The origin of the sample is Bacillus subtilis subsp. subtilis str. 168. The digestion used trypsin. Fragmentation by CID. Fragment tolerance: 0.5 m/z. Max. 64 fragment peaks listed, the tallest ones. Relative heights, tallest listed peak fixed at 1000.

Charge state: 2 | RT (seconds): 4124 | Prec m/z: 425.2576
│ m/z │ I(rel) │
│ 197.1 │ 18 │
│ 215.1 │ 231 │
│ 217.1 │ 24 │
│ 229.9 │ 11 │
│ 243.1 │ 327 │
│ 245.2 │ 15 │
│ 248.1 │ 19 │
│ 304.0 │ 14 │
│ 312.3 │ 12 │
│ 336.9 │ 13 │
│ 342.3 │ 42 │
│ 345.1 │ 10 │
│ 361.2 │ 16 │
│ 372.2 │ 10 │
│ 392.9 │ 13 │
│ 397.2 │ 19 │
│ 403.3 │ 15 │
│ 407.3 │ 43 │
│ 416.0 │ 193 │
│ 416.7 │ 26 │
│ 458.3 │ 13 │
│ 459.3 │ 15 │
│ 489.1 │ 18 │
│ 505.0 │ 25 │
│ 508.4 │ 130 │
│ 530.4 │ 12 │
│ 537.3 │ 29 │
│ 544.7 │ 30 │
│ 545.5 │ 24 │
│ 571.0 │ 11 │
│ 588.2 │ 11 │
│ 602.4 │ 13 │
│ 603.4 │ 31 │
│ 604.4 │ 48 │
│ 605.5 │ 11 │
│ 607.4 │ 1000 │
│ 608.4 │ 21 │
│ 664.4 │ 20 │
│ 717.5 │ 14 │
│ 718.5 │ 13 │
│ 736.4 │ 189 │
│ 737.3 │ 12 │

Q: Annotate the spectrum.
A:
y4 508.4
y5 +V 607.4
y6 +E 736.4
b2 +IE 243.1
b3 +V 342.3
a2 215.1
precursor-H2O++ 416.0
y5 isotope 608.4
y6 isotope 737.3

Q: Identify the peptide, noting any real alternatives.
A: {"IEVFLTK": 0.99}

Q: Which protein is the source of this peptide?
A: PTS system trehalose-specific EIIBC component (treP, P39794), residues 249 to 255.

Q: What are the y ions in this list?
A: y4, y5 and y6.

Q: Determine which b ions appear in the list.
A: b2 and b3.

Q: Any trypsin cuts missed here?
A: None.